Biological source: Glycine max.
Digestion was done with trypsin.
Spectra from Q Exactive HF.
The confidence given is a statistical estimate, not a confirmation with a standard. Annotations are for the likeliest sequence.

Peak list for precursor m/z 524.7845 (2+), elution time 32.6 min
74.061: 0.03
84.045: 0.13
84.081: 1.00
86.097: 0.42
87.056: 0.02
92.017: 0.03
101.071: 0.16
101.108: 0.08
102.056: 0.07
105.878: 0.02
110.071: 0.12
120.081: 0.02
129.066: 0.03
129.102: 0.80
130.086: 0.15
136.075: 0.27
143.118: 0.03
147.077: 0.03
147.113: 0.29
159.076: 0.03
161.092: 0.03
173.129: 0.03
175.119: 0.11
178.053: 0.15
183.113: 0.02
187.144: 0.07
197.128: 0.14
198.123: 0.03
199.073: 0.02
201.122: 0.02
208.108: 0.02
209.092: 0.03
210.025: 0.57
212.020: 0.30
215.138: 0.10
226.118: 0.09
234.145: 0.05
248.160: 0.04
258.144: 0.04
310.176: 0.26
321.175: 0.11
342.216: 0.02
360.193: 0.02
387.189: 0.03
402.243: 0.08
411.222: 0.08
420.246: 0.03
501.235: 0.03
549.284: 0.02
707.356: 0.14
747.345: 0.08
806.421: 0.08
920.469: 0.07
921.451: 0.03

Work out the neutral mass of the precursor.
1047.554 Da, obtained as 2 × (m/z − 1.00728).

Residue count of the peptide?
Peptide length = 10 residues.

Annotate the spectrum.
147.113: y1 +K, 234.145: y2 +S, 321.175: y3 +S, 420.246: y4 +V, 549.284: y5 +E, 707.356: y7 +SA, 806.421: y8 +V, 920.469: y9 +N, 342.216: b3 +KNV, 129.102: y1-H2O, 130.086: y1-NH3, 226.118: b2-NH3, 101.108: a1, 84.045: immonium E-H2O, 84.081: immonium K-NH3, 87.056: immonium N, 102.056: immonium E

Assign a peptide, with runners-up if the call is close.
KNVSAEVSSK
Confidence: confident
Other candidates: none found

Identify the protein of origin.
Triosephosphate isomerase, chloroplastic (LOC100798459, C6TK33), residues 243 to 252.

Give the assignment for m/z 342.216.
m/z 342.216 corresponds to b3, i.e. the first 3 residues (KNV), charge 1+.

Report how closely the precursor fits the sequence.
The calculated m/z equals 524.7853; accordingly, the error equals -1.5 ppm.

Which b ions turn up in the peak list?
b3.